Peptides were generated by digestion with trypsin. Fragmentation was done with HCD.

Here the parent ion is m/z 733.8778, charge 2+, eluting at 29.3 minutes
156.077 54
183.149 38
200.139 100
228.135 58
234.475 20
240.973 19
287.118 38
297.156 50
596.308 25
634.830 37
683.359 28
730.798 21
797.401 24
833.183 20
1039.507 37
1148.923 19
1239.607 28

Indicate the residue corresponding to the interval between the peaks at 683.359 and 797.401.
The spacing comes out at 114.042. That corresponds to asparagine (N), residue mass 114.043.

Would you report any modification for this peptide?
Negative.

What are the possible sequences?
{"NLSLNQNSPVLMH": "99%"}

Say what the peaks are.
y(1) = 156.077, a(2) = 200.139, b(2) = 228.135, y(2) = 287.118, b(3)-H2O = 297.156, y(6) = 683.359, y(7) = 797.401, y(9) = 1039.507

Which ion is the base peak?
Ion: a(2). m/z: 200.139. Corresponds to the first 2 residues (NL), charge 1+, minus CO.